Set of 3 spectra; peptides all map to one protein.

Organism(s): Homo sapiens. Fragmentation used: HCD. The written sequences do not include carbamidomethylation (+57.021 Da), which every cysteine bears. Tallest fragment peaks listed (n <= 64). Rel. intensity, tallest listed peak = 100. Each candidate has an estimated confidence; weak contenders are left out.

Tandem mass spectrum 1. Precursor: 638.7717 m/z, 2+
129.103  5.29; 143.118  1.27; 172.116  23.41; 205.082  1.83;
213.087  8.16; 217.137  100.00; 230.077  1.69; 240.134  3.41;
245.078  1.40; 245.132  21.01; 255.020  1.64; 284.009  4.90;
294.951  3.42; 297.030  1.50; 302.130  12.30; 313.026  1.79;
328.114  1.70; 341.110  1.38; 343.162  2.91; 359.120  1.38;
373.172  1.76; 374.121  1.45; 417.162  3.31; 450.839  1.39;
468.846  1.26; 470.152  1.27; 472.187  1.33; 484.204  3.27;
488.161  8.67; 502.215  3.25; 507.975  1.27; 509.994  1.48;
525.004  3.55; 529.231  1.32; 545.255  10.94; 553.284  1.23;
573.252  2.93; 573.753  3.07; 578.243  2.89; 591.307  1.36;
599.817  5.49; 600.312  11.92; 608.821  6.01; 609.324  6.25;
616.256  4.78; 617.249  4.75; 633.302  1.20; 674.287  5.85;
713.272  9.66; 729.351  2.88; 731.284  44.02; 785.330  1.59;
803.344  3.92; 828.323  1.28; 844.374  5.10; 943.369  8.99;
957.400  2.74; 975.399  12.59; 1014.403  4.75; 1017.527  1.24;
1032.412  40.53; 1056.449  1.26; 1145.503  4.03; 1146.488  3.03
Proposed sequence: MLGGDEEKDPDA
Estimated probability: 99%
Fragment ions: y2 205.082 | y3 302.130 | y4 417.162 | y5 545.255 | y6 674.287 | y7 803.344 | y10 1032.412 | y11 1145.503 | y11 2+ 573.252 | b2 245.132 | b9 975.399 | y7-H2O 785.330 | y10-H2O 1014.403 | b9-H2O 957.400 | a2 217.137 | int. DP 213.087 | int. GGD 230.077 | int. DE 245.078 | int. DPD 328.114 | int. LGGD 343.162 | int. GGDE 359.120 | int. EKD 373.172 | int. DEE 374.121 | int. DEEK 502.215 | y11 2+ M+1 573.753

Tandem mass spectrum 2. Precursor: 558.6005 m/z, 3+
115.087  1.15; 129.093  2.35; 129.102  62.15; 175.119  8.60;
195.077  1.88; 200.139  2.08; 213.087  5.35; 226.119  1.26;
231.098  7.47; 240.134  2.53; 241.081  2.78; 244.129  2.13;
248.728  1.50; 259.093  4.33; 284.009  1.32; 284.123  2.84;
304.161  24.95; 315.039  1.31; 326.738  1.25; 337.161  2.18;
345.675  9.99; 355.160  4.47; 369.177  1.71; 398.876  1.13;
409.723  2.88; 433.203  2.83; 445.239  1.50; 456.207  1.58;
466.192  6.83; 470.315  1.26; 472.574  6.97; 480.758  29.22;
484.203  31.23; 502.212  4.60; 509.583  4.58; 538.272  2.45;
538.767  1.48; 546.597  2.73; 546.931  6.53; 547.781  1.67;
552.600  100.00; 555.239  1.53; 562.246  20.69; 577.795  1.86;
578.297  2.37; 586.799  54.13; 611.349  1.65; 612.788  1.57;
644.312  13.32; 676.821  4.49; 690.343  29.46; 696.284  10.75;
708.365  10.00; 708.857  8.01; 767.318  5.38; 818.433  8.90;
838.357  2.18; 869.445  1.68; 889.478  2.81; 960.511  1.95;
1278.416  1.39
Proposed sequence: EEKDPDAAKKEEER
Estimated probability: 90%
Fragment ions: y1 175.119 | y2 304.161 | y3 433.203 | y4 562.246 | y5 690.343 | y5 2+ 345.675 | y6 818.433 | y6 2+ 409.723 | y7 889.478 | y7 2+ 445.239 | y8 960.511 | y8 2+ 480.758 | y9 2+ 538.272 | y10 2+ 586.799 | y11 2+ 644.312 | y12 2+ 708.365 | y12 3+ 472.574 | b2 259.093 | b4 502.212 | y5-NH3 2+ 337.161 | y10-H2O 2+ 577.795 | b2-H2O 241.081 | b3-H2O 369.177 | b4-H2O 484.203 | b6-H2O 696.284 | b7-H2O 767.318 | b8-H2O 838.357 | b10-H2O 2+ 547.781 | b11-NH3 2+ 612.788 | b12-H2O 2+ 676.821 | a2 231.098 | prec-H2O 3+ 552.600 | int. AK 200.139 | int. DP 213.087 | int. KD 244.129 | int. PDA 284.123 | int. PDAA 355.160 | int. KDPD 456.207 | int. PDAAKK 611.349 | y10-H2O 2+ M+1 578.297

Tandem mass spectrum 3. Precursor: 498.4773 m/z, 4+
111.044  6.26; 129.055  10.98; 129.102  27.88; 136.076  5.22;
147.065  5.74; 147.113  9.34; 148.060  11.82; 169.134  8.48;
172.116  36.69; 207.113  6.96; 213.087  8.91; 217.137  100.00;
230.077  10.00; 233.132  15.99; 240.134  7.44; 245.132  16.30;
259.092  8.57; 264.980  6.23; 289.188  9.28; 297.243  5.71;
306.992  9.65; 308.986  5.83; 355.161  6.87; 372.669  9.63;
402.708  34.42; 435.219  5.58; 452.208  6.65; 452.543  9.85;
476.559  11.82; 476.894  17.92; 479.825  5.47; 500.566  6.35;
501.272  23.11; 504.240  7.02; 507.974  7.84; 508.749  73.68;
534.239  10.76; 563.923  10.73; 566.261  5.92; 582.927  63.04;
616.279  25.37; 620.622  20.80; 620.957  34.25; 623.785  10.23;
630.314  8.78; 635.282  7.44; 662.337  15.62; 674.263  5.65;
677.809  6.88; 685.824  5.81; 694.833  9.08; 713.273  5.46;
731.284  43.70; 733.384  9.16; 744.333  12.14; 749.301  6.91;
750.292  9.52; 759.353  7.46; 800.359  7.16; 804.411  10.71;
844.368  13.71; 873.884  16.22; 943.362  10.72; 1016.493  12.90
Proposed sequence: MLGGDEEKDPDAAKKEEE
Estimated probability: 99%
Fragment ions: y1 148.060 | y4 534.239 | y5 662.337 | y7 804.411 | y7 2+ 402.708 | y9 1016.493 | y9 2+ 508.749 | y10 2+ 566.261 | y11 2+ 630.314 | y12 2+ 694.833 | y13 2+ 759.353 | y15 3+ 563.923 | y16 2+ 873.884 | y16 3+ 582.927 | y17 3+ 620.622 | b2 245.132 | y2-H2O 259.092 | y12-H2O 2+ 685.824 | a2 217.137 | int. DP 213.087 | int. GGD 230.077 | int. PDAA 355.161 | y17 3+ M+1 620.957

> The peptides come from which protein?
Complexin-1 (CPLX1, O14810).

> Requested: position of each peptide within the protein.
MLGGDEEKDPDA (19-30), MLGGDEEKDPDAAKKEEE (19-36), EEKDPDAAKKEEER (24-37).

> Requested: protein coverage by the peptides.
19/134 residues (14%).